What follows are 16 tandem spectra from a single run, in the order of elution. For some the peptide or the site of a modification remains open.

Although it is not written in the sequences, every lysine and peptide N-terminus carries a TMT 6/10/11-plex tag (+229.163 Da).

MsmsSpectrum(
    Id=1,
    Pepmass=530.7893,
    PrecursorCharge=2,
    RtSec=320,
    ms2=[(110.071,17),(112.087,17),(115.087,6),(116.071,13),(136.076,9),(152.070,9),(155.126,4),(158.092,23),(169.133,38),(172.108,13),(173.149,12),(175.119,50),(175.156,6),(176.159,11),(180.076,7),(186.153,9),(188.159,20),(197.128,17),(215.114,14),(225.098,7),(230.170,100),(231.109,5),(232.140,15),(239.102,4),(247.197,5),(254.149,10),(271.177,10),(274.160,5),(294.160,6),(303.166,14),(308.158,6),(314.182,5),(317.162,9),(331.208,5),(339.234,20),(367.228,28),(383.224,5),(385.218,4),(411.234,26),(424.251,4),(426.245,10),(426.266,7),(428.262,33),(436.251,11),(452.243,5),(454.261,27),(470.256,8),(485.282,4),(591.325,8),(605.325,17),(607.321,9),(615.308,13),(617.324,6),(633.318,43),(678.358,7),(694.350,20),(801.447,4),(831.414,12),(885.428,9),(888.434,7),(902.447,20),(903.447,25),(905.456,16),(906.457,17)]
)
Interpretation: H(ox)SYPVGR
Confidence in the match: 65%
Runners-up: other (35%)
Peaks accounted for: 110.071 -> Imm-H; 112.087 -> Imm-R-NH3; 136.076 -> Imm-Y; 158.092 -> y1-NH3; 175.119 -> y1; 215.114 -> y2-NH3; 230.170 -> tag ion; 232.140 -> y2; 254.149 -> int. PVG; 314.182 -> y3-NH3; 331.208 -> y3; 383.224 -> b1; 411.234 -> y4-NH3; 428.262 -> y4; 452.243 -> b2-H2O; 470.256 -> b2; 591.325 -> y5; 605.325 -> a3; 615.308 -> b3-H2O; 633.318 -> b3; 678.358 -> y6

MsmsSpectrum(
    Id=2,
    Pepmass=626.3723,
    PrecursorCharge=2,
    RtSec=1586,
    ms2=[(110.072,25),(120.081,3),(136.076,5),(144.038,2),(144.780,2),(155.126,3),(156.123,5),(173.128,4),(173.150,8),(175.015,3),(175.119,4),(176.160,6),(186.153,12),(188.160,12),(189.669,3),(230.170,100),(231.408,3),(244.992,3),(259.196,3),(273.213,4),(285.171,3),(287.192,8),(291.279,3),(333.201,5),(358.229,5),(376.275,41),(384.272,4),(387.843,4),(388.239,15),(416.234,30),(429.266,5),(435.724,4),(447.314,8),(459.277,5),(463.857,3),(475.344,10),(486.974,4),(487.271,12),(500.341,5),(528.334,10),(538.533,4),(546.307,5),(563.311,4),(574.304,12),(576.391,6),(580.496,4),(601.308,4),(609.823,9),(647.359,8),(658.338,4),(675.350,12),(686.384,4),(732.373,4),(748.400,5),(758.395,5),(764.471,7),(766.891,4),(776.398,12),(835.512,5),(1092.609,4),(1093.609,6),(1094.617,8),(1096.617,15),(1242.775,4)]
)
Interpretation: GEASTTVK via the M+1 peak
Confidence in the match: 99%
Backbone bonds with an ion: 7 of 7
Peaks accounted for: 230.170 -> tag ion; 259.196 -> a1; 287.192 -> b1; 376.275 -> y1; 388.239 -> a2; 416.234 -> b2; 459.277 -> a3; 475.344 -> y2; 487.271 -> b3; 546.307 -> a4; 574.304 -> b4; 576.391 -> y3; 647.359 -> a5; 675.350 -> b5; 748.400 -> a6; 758.395 -> b6-H2O; 764.471 -> y5; 776.398 -> b6; 835.512 -> y6

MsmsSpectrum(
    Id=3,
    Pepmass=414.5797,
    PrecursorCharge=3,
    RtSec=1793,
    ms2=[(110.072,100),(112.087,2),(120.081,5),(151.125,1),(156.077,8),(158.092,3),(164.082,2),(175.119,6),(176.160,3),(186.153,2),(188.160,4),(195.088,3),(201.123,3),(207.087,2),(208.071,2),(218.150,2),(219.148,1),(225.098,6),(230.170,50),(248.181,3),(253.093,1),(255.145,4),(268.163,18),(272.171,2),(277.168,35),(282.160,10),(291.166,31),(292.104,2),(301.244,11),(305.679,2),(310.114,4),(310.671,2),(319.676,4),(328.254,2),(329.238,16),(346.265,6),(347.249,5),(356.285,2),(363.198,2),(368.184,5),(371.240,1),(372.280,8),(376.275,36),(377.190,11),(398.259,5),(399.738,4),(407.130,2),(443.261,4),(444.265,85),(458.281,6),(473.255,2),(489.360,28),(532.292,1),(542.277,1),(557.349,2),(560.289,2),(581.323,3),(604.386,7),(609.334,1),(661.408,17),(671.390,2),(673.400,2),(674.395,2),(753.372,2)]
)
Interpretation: VN(deam)HGDLK
Confidence in the match: 99%
Mass error: -0.7 ppm
Backbone bonds with an ion: 6 of 6
Peaks accounted for: 110.072 -> Imm-H; 195.088 -> int. HG; 225.098 -> int. N(deam)H-CO; 230.170 -> tag ion; 253.093 -> int. N(deam)H; 282.160 -> b3-H2O^2; 291.166 -> b3^2; 301.244 -> a1; 310.114 -> int. N(deam)HG; 310.671 -> b4-H2O^2; 319.676 -> b4^2; 329.238 -> b1; 368.184 -> b5-H2O^2; 376.275 -> y1; 377.190 -> b5^2; 399.738 -> y5^2; 444.265 -> b2; 489.360 -> y2; 581.323 -> b3; 604.386 -> y3; 661.408 -> y4; 753.372 -> b5

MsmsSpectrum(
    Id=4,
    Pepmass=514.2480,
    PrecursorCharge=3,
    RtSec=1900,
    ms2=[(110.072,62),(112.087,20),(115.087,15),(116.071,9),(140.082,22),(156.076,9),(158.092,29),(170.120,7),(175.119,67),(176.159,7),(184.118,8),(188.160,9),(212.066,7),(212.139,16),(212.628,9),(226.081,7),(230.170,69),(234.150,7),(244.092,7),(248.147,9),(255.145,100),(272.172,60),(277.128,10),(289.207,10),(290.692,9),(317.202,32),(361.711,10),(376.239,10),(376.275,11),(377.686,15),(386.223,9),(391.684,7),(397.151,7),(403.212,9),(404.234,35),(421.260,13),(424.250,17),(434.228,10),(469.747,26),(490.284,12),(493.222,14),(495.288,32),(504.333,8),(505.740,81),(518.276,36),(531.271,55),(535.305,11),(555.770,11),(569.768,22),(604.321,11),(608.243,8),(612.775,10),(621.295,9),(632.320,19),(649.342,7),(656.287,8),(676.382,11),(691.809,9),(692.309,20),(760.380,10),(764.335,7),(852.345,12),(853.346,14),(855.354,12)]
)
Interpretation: SSNNQLDQMPR with a sodium ion in place of a proton (+21.982 Da) (unlocalised)
Confidence in the match: 90%
Peaks accounted for: 112.087 -> Imm-R-NH3; 158.092 -> y1-NH3; 175.119 -> y1; 230.170 -> tag ion; 255.145 -> y2-NH3; 272.172 -> y2; 289.207 -> a1; 317.202 -> b1; 376.239 -> a2; 386.223 -> b2-H2O; 403.212 -> y3; 404.234 -> b2; 490.284 -> a3; 518.276 -> b3; 531.271 -> y4; 604.321 -> a4; 612.775 -> y10^2; 632.320 -> b4; 760.380 -> b5; 764.335 -> y6-NH3

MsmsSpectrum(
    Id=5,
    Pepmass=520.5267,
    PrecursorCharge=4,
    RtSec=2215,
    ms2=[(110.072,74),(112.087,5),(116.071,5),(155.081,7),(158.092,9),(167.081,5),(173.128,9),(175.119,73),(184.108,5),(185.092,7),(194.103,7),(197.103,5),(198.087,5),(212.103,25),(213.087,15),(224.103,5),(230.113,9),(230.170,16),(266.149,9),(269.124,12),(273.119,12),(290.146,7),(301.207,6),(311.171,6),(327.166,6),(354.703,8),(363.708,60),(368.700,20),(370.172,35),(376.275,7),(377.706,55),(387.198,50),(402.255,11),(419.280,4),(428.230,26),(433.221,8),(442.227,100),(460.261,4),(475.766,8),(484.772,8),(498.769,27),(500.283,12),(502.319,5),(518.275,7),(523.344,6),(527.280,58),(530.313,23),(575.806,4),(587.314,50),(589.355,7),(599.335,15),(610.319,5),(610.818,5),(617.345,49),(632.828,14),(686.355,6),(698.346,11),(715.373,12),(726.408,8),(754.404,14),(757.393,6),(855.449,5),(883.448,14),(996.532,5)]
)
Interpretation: ATQSHELGPNVQSLPDR via the M+1 peak
Confidence in the match: 99%
Backbone bonds with an ion: 16 of 16
Peaks accounted for: 110.072 -> Imm-H; 112.087 -> Imm-R-NH3; 155.081 -> int. GP; 158.092 -> y1-NH3; 175.119 -> y1; 184.108 -> int. PN-CO; 185.092 -> int. PD-CO; 194.103 -> y3^2; 212.103 -> int. PN; 213.087 -> int. PD; 230.113 -> int. TQ; 230.170 -> tag ion; 269.124 -> int. GPN; 273.119 -> y2-NH3; 290.146 -> y2; 301.207 -> b1; 311.171 -> int. PNV; 368.700 -> b5-H2O^2; 370.172 -> y3-NH3; 377.706 -> b5^2; 387.198 -> y3; 402.255 -> b2; 433.221 -> b6-H2O^2; 442.227 -> b6^2; 498.769 -> b7^2; 500.283 -> y4; 502.319 -> a3; 518.275 -> b8-H2O^2; 527.280 -> b8^2; 530.313 -> b3; 575.806 -> b9^2; 587.314 -> y5; 599.335 -> b4-H2O; 617.345 -> b4; 632.828 -> b10^2; 698.346 -> y6-NH3; 715.373 -> y6; 726.408 -> a5; 754.404 -> b5; 855.449 -> a6; 883.448 -> b6; 996.532 -> b7

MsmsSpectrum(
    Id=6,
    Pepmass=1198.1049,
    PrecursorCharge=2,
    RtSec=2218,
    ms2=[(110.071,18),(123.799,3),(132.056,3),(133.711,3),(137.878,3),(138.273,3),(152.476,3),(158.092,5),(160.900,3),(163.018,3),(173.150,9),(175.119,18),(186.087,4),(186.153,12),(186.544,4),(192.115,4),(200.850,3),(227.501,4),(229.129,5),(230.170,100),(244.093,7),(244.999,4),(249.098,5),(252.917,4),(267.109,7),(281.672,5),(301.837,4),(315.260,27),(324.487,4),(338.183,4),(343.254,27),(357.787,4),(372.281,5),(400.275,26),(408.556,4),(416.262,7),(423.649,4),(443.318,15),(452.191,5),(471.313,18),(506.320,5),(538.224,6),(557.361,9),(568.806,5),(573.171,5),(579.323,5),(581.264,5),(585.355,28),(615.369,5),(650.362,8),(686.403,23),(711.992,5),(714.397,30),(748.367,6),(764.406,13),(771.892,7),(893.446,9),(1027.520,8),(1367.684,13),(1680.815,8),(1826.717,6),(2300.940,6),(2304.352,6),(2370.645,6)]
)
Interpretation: IGANEPSEHSIHENAYGLAR via the M+1 peak
Confidence in the match: 99%
Backbone bonds with an ion: 12 of 19
Peaks accounted for: 110.071 -> Imm-H; 158.092 -> y1-NH3; 175.119 -> y1; 186.087 -> int. AN; 229.129 -> y2-NH3; 230.170 -> tag ion; 244.093 -> int. NE; 249.098 -> int. EH-H2O; 267.109 -> int. EH; 315.260 -> a1; 338.183 -> int. HSI; 343.254 -> b1; 372.281 -> a2; 400.275 -> b2; 416.262 -> y4; 443.318 -> a3; 452.191 -> int. HENA; 471.313 -> b3; 538.224 -> int. PSEHS; 557.361 -> a4; 579.323 -> y5; 585.355 -> b4; 650.362 -> y6; 686.403 -> a5; 714.397 -> b5; 764.406 -> y7; 893.446 -> y8; 1027.520 -> b8; 1367.684 -> y12; 1680.815 -> y15

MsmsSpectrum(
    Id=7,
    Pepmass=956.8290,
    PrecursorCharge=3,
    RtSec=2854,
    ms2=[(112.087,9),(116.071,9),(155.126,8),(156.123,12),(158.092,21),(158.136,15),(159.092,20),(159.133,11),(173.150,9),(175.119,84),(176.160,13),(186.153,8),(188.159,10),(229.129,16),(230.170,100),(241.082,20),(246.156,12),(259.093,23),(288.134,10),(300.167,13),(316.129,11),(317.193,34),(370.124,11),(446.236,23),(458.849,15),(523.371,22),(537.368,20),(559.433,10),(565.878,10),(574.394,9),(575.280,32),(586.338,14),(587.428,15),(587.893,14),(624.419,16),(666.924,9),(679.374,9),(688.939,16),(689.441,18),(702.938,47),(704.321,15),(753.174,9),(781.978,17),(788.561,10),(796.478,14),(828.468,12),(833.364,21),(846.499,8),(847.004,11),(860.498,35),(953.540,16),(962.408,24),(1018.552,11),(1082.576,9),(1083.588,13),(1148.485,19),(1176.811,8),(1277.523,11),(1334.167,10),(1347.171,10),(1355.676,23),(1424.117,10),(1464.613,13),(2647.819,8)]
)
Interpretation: KKETTEWEWEEEEEAAR via the M+1 peak
Confidence in the match: 99%
Backbone bonds with an ion: 14 of 16
Peaks accounted for: 112.087 -> Imm-R-NH3; 158.092 -> y1-NH3; 159.092 -> Imm-W; 175.119 -> y1; 229.129 -> y2-NH3; 230.170 -> tag ion; 241.082 -> int. EE-H2O; 246.156 -> y2; 259.093 -> int. EE; 288.134 -> int. EW-CO; 300.167 -> y3-NH3; 316.129 -> int. EW; 317.193 -> y3; 446.236 -> y4; 537.368 -> b3^2; 559.433 -> a1; 575.280 -> y5; 587.428 -> b1; 587.893 -> b4^2; 702.938 -> b6^2; 704.321 -> y6; 833.364 -> y7; 860.498 -> b8^2; 953.540 -> b9^2; 962.408 -> y8; 1082.576 -> b11^2; 1148.485 -> y9; 1277.523 -> y10; 1347.171 -> b16^2

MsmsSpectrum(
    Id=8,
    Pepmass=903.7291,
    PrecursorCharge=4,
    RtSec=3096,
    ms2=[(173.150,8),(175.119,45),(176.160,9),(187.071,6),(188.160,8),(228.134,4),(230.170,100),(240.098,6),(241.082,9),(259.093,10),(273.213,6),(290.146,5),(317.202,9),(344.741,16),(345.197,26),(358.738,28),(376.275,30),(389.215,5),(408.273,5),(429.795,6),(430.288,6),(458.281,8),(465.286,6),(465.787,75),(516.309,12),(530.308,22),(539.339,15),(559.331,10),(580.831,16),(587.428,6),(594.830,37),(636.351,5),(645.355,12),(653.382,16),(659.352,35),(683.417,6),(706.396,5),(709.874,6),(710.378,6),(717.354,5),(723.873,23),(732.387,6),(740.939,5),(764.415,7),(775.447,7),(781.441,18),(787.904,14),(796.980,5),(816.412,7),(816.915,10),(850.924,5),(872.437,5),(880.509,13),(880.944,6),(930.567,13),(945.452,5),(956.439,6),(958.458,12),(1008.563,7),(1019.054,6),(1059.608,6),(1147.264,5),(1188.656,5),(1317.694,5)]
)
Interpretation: KEVDEEEEQGEEEINKQVQNYK via the M+1 peak
Confidence in the match: 99%
Backbone bonds with an ion: 19 of 21
Peaks accounted for: 187.071 -> int. GE; 228.134 -> int. IN; 230.170 -> tag ion; 241.082 -> int. EE-H2O; 259.093 -> int. EE; 358.738 -> b2^2; 376.275 -> y1; 408.273 -> b3^2; 465.787 -> b4^2; 530.308 -> b5^2; 539.339 -> y2; 587.428 -> b1; 594.830 -> b6^2; 636.351 -> y3-NH3; 653.382 -> y3; 659.352 -> b7^2; 683.417 -> y7^2; 723.873 -> b8^2; 764.415 -> y4-NH3; 781.441 -> y4; 787.904 -> b9^2; 796.980 -> y9^2; 816.412 -> b10^2; 816.915 -> b10^2 13C; 880.509 -> y5; 930.567 -> b4; 945.452 -> b12^2; 1008.563 -> y6; 1019.054 -> y13^2; 1059.608 -> b5; 1188.656 -> b6; 1317.694 -> b7

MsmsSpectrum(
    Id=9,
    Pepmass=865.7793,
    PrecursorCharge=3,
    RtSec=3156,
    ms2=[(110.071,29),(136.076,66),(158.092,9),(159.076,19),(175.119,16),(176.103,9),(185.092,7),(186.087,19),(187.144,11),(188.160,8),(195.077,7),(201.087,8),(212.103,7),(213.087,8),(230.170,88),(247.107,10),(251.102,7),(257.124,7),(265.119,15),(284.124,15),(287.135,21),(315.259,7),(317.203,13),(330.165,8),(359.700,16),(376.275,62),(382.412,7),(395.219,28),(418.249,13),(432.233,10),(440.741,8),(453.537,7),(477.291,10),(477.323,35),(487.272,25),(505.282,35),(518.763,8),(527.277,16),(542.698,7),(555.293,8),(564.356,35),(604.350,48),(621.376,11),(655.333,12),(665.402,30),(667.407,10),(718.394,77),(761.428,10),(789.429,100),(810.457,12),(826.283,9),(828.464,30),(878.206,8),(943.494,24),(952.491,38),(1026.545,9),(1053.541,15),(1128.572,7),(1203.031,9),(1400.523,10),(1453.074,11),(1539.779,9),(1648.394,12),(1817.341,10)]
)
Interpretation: STSVNAYTGQAETLDYTSTK
Confidence in the match: 99%
Mass error: +1.7 ppm
Backbone bonds with an ion: 14 of 19
Peaks accounted for: 136.076 -> Imm-Y; 158.092 -> int. NA-CO; 159.076 -> int. TG; 186.087 -> int. NA; 201.087 -> int. AE; 230.170 -> tag ion; 247.107 -> int. YT-H2O; 257.124 -> int. GQA; 265.119 -> int. YT; 287.135 -> int. TGQ; 317.203 -> b1; 330.165 -> int. TLD; 376.275 -> y1; 418.249 -> b2; 477.291 -> a3; 477.323 -> y2; 487.272 -> b3-H2O; 505.282 -> b3; 564.356 -> y3; 604.350 -> b4; 665.402 -> y4; 718.394 -> b5; 789.429 -> b6; 810.457 -> y5-H2O; 828.464 -> y5; 943.494 -> y6; 952.491 -> b7; 1053.541 -> b8

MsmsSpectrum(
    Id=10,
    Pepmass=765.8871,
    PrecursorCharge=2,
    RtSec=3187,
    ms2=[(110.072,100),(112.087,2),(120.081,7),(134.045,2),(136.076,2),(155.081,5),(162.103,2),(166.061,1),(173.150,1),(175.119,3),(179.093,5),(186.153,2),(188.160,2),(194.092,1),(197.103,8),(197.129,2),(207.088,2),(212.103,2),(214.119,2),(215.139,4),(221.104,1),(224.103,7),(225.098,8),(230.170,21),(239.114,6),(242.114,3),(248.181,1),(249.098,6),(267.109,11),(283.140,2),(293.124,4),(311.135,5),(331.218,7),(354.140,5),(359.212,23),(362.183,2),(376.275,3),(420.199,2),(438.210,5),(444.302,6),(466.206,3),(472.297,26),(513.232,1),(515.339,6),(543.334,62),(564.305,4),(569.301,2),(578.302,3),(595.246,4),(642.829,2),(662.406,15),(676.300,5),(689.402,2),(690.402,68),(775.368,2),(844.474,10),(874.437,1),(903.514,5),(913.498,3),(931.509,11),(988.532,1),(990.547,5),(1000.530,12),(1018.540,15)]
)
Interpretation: ELAFPGSSHEID
Confidence in the match: 99%
Mass error: +2.1 ppm
Backbone bonds with an ion: 10 of 11
Peaks accounted for: 110.072 -> Imm-H; 120.081 -> Imm-F; 134.045 -> y1; 155.081 -> int. PG; 197.103 -> int. SH-CO; 207.088 -> int. SH-H2O; 224.103 -> int. PGS-H2O; 225.098 -> int. SH; 230.170 -> tag ion; 239.114 -> int. HE-CO; 242.114 -> int. PGS; 249.098 -> int. HE-H2O; 267.109 -> int. HE; 331.218 -> a1; 354.140 -> int. SHE; 359.212 -> b1; 444.302 -> a2; 466.206 -> int. PGSSH; 472.297 -> b2; 513.232 -> y4; 515.339 -> a3; 543.334 -> b3; 569.301 -> b9-H2O^2; 578.302 -> b9^2; 595.246 -> int. PGSSHE; 642.829 -> b10^2; 662.406 -> a4; 690.402 -> b4; 844.474 -> b6; 903.514 -> a7; 913.498 -> b7-H2O; 931.509 -> b7; 990.547 -> a8; 1000.530 -> b8-H2O; 1018.540 -> b8

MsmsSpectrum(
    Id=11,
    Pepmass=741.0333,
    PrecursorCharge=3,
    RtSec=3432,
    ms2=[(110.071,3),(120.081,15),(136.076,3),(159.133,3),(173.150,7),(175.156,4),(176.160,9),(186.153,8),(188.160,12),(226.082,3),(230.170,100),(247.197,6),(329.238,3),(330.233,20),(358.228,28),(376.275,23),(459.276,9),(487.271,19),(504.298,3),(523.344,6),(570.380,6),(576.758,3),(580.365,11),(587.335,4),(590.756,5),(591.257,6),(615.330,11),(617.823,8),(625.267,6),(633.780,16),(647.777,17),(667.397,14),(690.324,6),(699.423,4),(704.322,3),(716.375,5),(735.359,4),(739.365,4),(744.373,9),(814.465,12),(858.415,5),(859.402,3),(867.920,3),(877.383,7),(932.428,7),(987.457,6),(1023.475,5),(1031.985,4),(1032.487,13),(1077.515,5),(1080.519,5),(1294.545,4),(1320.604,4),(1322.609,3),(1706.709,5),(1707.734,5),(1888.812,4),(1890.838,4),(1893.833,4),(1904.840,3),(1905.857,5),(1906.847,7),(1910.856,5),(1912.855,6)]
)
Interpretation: not identified

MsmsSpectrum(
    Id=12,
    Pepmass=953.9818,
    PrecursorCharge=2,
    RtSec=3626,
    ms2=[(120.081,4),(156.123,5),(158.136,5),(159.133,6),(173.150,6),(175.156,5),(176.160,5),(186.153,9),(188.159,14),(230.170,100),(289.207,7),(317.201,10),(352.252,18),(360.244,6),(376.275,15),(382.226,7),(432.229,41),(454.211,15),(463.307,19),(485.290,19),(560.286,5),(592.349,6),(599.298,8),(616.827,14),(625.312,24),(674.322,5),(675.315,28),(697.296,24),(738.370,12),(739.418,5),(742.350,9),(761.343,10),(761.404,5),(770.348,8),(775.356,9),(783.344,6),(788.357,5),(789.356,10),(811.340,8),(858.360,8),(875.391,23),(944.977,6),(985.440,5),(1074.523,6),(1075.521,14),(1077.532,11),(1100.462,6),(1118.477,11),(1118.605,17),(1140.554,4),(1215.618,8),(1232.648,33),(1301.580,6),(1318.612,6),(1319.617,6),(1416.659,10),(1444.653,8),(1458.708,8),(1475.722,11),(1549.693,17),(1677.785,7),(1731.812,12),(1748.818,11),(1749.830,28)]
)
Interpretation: SDQDNPFIFESK + a sodium ion in place of a proton (+21.982 Da) (site open)
Confidence in the match: 90%
Peaks accounted for: 120.081 -> Imm-F; 230.170 -> tag ion; 289.207 -> a1; 317.201 -> b1; 376.275 -> y1; 432.229 -> b2; 463.307 -> y2; 560.286 -> b3; 616.827 -> y8^2; 675.315 -> b4; 738.370 -> y10^2; 761.404 -> y4; 789.356 -> b5; 944.977 -> parent-H2O^2; 1118.605 -> y7; 1215.618 -> y8-NH3; 1232.648 -> y8; 1416.659 -> a10; 1444.653 -> b10; 1458.708 -> y10-NH3; 1475.722 -> y10

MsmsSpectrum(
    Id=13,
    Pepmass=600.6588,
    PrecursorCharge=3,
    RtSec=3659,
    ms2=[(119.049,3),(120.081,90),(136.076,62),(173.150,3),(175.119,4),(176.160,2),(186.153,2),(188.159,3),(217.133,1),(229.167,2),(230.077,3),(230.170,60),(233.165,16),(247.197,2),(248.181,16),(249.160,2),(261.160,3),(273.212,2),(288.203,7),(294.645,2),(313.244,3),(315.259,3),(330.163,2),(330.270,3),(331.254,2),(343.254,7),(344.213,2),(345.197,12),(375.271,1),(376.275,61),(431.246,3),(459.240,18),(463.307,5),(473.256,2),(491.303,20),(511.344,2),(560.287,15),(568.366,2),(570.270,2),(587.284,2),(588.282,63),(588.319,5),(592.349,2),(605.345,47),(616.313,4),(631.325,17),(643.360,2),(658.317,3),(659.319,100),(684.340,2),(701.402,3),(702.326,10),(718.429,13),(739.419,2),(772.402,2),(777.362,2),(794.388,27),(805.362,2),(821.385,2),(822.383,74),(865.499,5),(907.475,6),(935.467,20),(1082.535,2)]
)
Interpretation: N(deam)NEAYLFINDK
Confidence in the match: 60%
Runners-up: NN(deam)EAYLFINDK (40%)
Localization is not certain.
Peaks accounted for for the leading candidate: 120.081 -> Imm-F; 136.076 -> Imm-Y; 230.077 -> int. ND; 230.170 -> tag ion; 233.165 -> int. LF-CO; 261.160 -> int. LF; 345.197 -> b1; 376.275 -> y1; 431.246 -> a2; 459.240 -> b2; 491.303 -> y2; 560.287 -> a3; 570.270 -> b3-H2O; 588.282 -> b3; 588.319 -> y3-NH3; 605.345 -> y3; 631.325 -> a4; 659.319 -> b4; 701.402 -> y4-NH3; 718.429 -> y4; 794.388 -> a5; 805.362 -> b5-NH3; 822.383 -> b5; 865.499 -> y5; 907.475 -> a6; 935.467 -> b6; 1082.535 -> b7

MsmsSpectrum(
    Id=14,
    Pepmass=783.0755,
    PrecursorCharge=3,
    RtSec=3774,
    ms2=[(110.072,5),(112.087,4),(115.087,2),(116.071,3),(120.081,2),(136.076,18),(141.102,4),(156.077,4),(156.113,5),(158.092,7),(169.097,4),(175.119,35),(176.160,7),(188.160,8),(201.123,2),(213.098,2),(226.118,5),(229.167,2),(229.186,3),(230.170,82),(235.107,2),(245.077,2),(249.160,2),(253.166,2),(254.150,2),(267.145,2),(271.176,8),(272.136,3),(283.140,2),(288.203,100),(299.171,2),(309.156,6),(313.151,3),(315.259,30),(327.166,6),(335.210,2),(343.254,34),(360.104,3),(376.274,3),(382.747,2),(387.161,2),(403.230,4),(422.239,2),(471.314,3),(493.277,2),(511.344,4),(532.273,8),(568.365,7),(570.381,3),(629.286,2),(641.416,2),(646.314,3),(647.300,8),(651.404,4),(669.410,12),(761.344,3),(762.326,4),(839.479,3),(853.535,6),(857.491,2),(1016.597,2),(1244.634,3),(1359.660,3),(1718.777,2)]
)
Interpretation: LPAGTIAYLANRDDN(deam)EDLR
Confidence in the match: 75%
Runners-up: LPAGTIAYLAN(deam)RDDNEDLR (20%)
Localization is not certain.
Peaks accounted for for the leading candidate: 112.087 -> Imm-R-NH3; 136.076 -> Imm-Y; 141.102 -> int. PA-CO; 158.092 -> y1-NH3; 169.097 -> int. PA; 175.119 -> y1; 226.118 -> int. PAG; 230.170 -> tag ion; 235.107 -> int. AY; 245.077 -> int. N(deam)E; 271.176 -> y2-NH3; 272.136 -> int. RD; 288.203 -> y2; 299.171 -> int. LAN; 315.259 -> a1; 327.166 -> int. PAGT; 343.254 -> b1; 360.104 -> int. DN(deam)E; 387.161 -> int. RDD; 403.230 -> y3; 511.344 -> b3; 532.273 -> y4; 568.365 -> b4; 629.286 -> y5-H2O; 641.416 -> a5; 647.300 -> y5; 651.404 -> b5-H2O; 669.410 -> b5; 762.326 -> y6; 853.535 -> b7; 1016.597 -> b8

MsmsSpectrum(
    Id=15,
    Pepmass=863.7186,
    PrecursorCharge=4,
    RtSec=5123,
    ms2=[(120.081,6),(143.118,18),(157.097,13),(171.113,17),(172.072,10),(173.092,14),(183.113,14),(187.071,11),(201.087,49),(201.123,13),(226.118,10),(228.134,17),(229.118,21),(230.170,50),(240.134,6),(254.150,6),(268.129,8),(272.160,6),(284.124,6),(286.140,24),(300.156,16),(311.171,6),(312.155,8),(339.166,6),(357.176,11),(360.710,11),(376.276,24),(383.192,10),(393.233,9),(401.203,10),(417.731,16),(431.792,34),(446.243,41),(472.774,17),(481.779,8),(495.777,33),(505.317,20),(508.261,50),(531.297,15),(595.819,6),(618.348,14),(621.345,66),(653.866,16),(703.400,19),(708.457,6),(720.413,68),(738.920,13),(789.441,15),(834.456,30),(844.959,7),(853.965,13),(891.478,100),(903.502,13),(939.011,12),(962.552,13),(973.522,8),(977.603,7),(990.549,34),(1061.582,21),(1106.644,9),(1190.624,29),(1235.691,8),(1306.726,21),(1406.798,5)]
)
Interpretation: YDIVNGVAEVEGVAVETAVAEEDKEK via the M+1 peak
Confidence in the match: 99%
Backbone bonds with an ion: 22 of 25
Peaks accounted for: 143.118 -> int. VA-CO; 157.097 -> int. GV; 171.113 -> int. VA; 172.072 -> int. NG; 173.092 -> int. TA; 187.071 -> int. EG; 201.087 -> int. AE; 201.123 -> int. DI-CO; 228.134 -> int. GVA; 229.118 -> int. DI; 230.170 -> tag ion; 254.150 -> int. TAV-H2O; 268.129 -> int. VEG-H2O; 272.160 -> int. TAV; 286.140 -> int. VEG; 300.156 -> int. VAE; 357.176 -> int. GVAE; 376.276 -> y1; 393.233 -> b1; 401.203 -> int. AVET; 431.792 -> y3^2; 505.317 -> y2; 508.261 -> b2; 618.348 -> y6^2; 621.345 -> b3; 653.866 -> y7^2; 703.400 -> y8^2; 720.413 -> b4; 738.920 -> y9^2; 789.441 -> y10^2; 834.456 -> b5; 844.959 -> y11-H2O^2; 853.965 -> y11^2; 891.478 -> b6; 903.502 -> y12^2; 939.011 -> y13^2; 962.552 -> a7; 973.522 -> b7-NH3; 977.603 -> y4; 990.549 -> b7; 1061.582 -> b8; 1106.644 -> y5; 1190.624 -> b9; 1235.691 -> y6; 1306.726 -> y7

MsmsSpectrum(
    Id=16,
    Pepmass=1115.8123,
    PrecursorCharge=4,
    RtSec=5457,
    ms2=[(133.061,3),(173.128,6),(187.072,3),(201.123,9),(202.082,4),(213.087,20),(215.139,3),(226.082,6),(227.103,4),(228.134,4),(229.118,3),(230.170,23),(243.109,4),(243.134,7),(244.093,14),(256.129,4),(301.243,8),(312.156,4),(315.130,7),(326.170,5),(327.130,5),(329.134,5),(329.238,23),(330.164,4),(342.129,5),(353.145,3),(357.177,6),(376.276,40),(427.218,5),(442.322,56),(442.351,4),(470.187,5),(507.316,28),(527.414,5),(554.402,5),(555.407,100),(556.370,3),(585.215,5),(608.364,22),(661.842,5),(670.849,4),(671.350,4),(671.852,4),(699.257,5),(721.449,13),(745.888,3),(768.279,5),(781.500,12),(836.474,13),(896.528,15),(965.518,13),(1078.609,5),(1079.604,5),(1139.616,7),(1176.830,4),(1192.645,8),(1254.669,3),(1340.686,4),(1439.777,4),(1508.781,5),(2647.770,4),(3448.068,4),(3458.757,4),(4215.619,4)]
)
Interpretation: VLIPEDQDNSVSLADQLENPDITSEDAQNLEDLTMK via the M+2 peak
Confidence in the match: 85%
Runners-up: other (15%)
Backbone bonds with an ion: 15 of 35
Peaks accounted for: 173.128 -> int. SL-CO; 187.072 -> int. AD; 201.123 -> int. SL; 202.082 -> int. NS; 213.087 -> int. PD; 215.139 -> int. IT; 227.103 -> int. PE; 228.134 -> int. NL; 229.118 -> int. DI; 230.170 -> tag ion; 243.109 -> int. QN; 243.134 -> int. LE; 244.093 -> int. DQ; 301.243 -> a1; 312.156 -> int. DIT-H2O; 315.130 -> int. ADQ; 326.170 -> int. PDI; 327.130 -> int. NPD; 329.238 -> b1; 330.164 -> int. DIT; 342.129 -> int. PED; 357.177 -> int. DQL; 376.276 -> y1; 427.218 -> int. PDIT; 442.322 -> b2; 470.187 -> int. PEDQ; 507.316 -> y2; 527.414 -> a3; 555.407 -> b3; 585.215 -> int. PEDQD; 608.364 -> y3; 699.257 -> int. PEDQDN; 721.449 -> y4; 781.500 -> b5; 836.474 -> y5; 896.528 -> b6; 965.518 -> y6; 1078.609 -> y7; 1079.604 -> y7 13C; 1139.616 -> b8; 1192.645 -> y8; 1340.686 -> b10; 1508.781 -> b12-H2O

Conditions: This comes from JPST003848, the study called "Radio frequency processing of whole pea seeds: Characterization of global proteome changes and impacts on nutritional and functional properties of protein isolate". Taxonomy: Lathyrus oleraceus subsp. oleraceus. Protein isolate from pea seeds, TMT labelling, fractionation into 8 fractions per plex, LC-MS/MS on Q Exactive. The proteins had been digested by trypsin. Mass spectrometer Q Exactive, fragmentation HCD.